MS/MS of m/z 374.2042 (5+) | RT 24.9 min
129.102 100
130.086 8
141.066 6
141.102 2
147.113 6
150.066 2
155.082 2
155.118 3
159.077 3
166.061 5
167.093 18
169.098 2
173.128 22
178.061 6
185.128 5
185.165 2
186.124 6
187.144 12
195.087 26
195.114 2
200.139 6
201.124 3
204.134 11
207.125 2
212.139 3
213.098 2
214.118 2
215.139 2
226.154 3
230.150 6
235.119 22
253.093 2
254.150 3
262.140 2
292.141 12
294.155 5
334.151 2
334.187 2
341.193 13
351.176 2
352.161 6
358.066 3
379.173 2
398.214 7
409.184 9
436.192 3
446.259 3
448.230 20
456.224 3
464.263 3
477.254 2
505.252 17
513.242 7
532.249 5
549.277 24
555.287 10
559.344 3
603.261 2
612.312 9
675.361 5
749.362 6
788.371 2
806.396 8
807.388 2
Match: TKPHVNIGTIGHVDH[Carbamidomethyl]GK
Assignment confidence: tentative, 45%
Alternative assignments: TKPHVNIGTIGH[Carbamidomethyl]VDHGK (speculative, 15%); TKPHVNIGTIGHVD[Carbamidomethyl]HGK (speculative, 15%)
Neutral mass: 1865.985 Da
Identified fragments, taking the likeliest candidate: y1-H2O+ = 129.10, y1-NH3+ = 130.09, y1+ = 147.11, y2-H2O+ = 186.12, y2+ = 204.13, b2-H2O+ = 212.14, b2+ = 230.15, y3+ = 398.21, b4+ = 464.26, y4+ = 513.24, b15+++ = 555.29, y5+ = 612.31, y6+ = 749.36, y7-H2O+ = 788.37, y7+ = 806.40

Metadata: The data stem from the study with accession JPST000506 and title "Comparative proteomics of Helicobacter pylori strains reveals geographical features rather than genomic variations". The sample: organism: Helicobacter pylori. Proteins were cut into peptides with trypsin.